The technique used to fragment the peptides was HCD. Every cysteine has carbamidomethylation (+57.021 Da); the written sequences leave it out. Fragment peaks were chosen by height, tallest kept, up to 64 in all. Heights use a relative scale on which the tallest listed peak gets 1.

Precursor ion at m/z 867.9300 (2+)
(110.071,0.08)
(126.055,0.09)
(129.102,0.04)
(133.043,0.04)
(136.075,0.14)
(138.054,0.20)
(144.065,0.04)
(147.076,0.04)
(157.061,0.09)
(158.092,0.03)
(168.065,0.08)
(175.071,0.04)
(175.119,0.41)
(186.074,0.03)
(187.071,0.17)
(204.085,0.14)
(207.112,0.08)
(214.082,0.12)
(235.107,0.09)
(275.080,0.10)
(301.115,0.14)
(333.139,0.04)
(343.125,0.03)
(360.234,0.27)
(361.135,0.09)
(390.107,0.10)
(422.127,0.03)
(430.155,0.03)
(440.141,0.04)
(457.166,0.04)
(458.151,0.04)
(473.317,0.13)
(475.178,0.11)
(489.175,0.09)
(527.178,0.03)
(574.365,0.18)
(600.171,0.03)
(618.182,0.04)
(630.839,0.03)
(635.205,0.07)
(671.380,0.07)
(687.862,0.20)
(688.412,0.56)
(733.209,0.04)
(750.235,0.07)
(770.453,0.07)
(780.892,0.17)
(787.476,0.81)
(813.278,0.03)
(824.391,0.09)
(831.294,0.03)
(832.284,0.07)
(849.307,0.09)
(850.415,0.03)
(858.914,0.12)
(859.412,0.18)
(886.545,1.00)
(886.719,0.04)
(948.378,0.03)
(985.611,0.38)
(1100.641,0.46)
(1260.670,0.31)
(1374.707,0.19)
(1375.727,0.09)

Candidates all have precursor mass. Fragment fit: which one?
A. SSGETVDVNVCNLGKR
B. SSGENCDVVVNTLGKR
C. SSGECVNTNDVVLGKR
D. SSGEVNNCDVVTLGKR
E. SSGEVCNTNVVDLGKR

B, peptide SSGENCDVVVNTLGKR.

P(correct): 0.99
Interpreted peaks: {"133.043": "immonium C(cam)", "147.076": "a2", "157.061": "b2-18", "158.092": "y1-17", "175.071": "b2", "175.119": "y1", "187.071": "int. GE", "214.082": "b3-18", "275.080": "int. NC", "301.115": "int. GEN", "333.139": "a4", "343.125": "b4-18", "360.234": "y3", "361.135": "b4", "390.107": "int. NCD", "457.166": "b5-18", "458.151": "b5-17", "473.317": "y4", "475.178": "b5", "489.175": "int. NCDV", "574.365": "y5", "618.182": "b6-17", "630.839": "y11^2", "635.205": "b6", "671.380": "y6-17", "687.862": "y12^2", "688.412": "y6", "733.209": "b7-17", "750.235": "b7", "770.453": "y7-17", "780.892": "y14^2", "787.476": "y7", "831.294": "b8-18", "832.284": "b8-17", "849.307": "b8", "858.914": "prec-18^2", "859.412": "prec-17^2", "886.545": "y8", "948.378": "b9", "985.611": "y9", "1100.641": "y10", "1260.670": "y11", "1374.707": "y12"}